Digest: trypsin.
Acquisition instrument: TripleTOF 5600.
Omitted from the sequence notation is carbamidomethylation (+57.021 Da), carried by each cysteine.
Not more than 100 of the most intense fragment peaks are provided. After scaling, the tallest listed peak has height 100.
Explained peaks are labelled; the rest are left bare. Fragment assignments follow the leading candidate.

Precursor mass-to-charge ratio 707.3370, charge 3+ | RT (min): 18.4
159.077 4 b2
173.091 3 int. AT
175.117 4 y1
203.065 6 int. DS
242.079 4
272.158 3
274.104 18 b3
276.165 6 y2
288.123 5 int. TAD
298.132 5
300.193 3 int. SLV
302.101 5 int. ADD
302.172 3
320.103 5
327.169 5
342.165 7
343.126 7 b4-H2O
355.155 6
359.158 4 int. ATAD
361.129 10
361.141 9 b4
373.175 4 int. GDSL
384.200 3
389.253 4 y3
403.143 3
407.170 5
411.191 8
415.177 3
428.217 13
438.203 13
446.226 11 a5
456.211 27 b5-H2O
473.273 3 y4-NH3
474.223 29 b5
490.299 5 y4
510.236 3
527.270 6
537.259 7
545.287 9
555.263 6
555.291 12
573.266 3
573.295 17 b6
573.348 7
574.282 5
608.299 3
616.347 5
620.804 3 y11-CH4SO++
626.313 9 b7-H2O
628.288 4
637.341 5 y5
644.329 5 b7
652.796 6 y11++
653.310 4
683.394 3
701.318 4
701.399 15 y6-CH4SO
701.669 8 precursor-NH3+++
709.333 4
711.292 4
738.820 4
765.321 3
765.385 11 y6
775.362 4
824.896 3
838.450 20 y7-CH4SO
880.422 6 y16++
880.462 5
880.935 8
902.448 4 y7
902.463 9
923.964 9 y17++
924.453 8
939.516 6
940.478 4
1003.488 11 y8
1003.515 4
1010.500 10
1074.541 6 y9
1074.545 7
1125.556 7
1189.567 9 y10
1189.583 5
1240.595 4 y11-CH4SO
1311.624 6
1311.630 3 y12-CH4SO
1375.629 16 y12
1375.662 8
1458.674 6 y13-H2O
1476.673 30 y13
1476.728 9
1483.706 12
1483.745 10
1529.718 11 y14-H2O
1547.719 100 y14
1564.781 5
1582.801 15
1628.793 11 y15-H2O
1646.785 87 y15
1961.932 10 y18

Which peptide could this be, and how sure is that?
TGDSLVATADDATHQM[Oxidation]TITR
Certainty: very strong, 99%

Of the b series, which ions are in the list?
b2, b3, b4, b5, b6 and b7.

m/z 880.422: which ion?
For m/z 880.422, the assignment is y16++: the last 16 residues (LVATADDATHQMTITR), charge 2+.

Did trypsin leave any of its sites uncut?
None were missed.